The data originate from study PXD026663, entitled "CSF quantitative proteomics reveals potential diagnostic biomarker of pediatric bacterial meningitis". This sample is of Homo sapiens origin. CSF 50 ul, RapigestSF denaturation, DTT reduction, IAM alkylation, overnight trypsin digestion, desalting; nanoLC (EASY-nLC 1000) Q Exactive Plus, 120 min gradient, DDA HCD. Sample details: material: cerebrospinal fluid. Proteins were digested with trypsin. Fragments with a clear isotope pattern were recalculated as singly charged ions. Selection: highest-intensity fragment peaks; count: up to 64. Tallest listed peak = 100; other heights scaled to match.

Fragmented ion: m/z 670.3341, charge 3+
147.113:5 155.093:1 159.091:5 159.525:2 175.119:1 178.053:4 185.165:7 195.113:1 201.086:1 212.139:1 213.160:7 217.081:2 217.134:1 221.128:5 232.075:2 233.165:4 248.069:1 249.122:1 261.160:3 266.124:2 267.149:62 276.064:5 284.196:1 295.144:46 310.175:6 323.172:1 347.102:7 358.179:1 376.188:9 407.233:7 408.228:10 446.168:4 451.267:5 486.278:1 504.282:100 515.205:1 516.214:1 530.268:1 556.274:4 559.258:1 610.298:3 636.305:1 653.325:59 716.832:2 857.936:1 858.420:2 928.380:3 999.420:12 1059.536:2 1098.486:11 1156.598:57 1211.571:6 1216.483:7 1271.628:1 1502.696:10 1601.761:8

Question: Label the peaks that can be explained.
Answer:
y1 +K 147.113
y2 +Y 310.175
y3 +P 407.233
y4 +P 504.282
y9 1059.536
y10 +P 1156.598
y11 +D 1271.628
y13 +AC[+57.0215] 1502.696
y14 +V 1601.761
y15++ +I 857.936
b2 +FF 295.144
b3 +I 408.228
a2 267.149
int(IV-CO) 185.165
int(PP) 195.113
int(IV) 213.160
int(AC[+57.0215]) 232.075
int(FI-CO) 233.165
int(C[+57.0215]D-CO) 248.069
int(FI) 261.160
int(C[+57.0215]D) 276.064
int(IVA) 284.196
int(PPQ) 323.172
int(AC[+57.0215]D) 347.102
int(PPY) 358.179
int(VAC[+57.0215]D) 446.168
int(PPQK) 451.267
int(PQKSD) 556.274
int(PPQKSD) 653.325

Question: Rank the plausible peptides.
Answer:
#1 FFIVAC[+57.0215]DPPQKSDPPYK | 99%

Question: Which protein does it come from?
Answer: Ribonuclease K6 (RNASE6, Q93091), residues 124 to 140.

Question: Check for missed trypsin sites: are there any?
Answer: Number missed: 1, directly after K11.

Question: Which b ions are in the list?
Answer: b2 and b3.